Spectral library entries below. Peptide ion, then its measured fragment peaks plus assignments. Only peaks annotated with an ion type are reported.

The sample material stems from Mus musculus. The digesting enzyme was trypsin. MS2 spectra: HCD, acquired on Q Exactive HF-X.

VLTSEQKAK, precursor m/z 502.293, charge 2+
72.081,0.275 <immonium V>
74.061,0.075 <immonium T>
84.045,0.092 <immonium E-H2O>
84.081,0.322 <immonium K-NH3>
86.097,0.394 <immonium L/I>
129.102,0.572 <y1-H2O>
130.087,0.131 <y1-NH3>
147.113,0.276 <y1>
185.165,1.000 <a2>
213.160,0.357 <b2>
218.150,0.073 <y2>
346.245,0.089 <y3>
396.215,0.187 <y7^2>
452.757,0.148 <y8^2>
493.285,0.151 <precursor-H2O^2>
690.381,0.156 <y6>
791.426,0.442 <y7>
Assignment confidence: confident

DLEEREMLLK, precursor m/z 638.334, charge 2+
129.102,1.000 <y1-H2O>
130.086,0.485 <y1-NH3>
147.113,0.873 <y1>
201.123,0.336 <a2>
260.197,0.324 <y2>
580.818,0.232 <y9^2>
629.821,0.127 <precursor-NH3^2>
772.339,0.189 <b6>
903.386,0.332 <b7>
988.478,0.164 <a8>
1016.472,0.535 <b8>
1101.553,0.126 <a9>
1129.555,0.342 <b9>
Assignment confidence: confident

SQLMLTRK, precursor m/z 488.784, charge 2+
84.045,0.238 <immonium Q-NH3>
84.081,0.564 <immonium K-NH3>
86.097,0.646 <immonium L/I>
101.071,0.296 <immonium Q>
129.102,1.000 <y1-H2O>
130.086,0.360 <y1-NH3>
147.113,0.494 <y1>
216.098,0.604 <b2>
301.187,0.714 <a3>
329.181,0.153 <b3>
517.344,0.183 <y4>
648.386,0.217 <y5>
Assignment confidence: confident